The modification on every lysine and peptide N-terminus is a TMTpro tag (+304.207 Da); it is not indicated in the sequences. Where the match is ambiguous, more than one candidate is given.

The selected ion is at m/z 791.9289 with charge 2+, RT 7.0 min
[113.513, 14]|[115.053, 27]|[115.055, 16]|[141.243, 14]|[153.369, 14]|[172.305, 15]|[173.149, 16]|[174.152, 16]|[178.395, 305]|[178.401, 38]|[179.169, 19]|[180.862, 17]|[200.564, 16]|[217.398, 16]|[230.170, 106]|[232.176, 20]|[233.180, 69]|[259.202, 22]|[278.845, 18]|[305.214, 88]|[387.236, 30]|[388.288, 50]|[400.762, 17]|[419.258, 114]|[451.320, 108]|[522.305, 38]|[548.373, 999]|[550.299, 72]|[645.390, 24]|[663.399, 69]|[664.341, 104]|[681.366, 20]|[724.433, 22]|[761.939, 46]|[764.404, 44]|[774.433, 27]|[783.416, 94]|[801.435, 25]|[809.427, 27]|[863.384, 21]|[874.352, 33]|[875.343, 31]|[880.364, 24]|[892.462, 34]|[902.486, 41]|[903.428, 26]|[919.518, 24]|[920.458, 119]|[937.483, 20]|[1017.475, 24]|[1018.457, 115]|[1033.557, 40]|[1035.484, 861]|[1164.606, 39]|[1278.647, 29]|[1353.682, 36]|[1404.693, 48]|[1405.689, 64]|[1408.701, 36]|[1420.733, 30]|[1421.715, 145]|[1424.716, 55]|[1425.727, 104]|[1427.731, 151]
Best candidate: NMNQQDPK 0.99
Formula: C54[13C]14H113N15[15N]4O21S
Monoisotopic mass: 1581.8430 Da
Precursor error: +0.1 ppm
Share of listed intensity explained: 62%
Protein match: Protein ISD11 (ISD11, Q6Q560)
Organism: Saccharomyces cerevisiae
Neutral mass: 1581.843 Da
Order taken from the database: none
Peaks accounted for:
y1	451.320
y2	548.373
y3	663.399
y5	919.518
y6	1033.557
y7	1164.606
b1	419.258
b2	550.299
b3	664.341
b5	920.458
b6	1035.484
y3-H2O	645.390
y4-NH3	774.433
y5-NH3	902.486
b5-NH3	903.428
b6-H2O	1017.475
b6-NH3	1018.457
a2	522.305
a5	892.462
prec-NH3++	783.416
cleaved tag	305.214

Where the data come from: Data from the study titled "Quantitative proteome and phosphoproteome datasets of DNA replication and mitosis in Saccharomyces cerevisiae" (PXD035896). The sample is from Saccharomyces cerevisiae. The digest was prepared with trypsin. Fragmentation was carried out by HCD.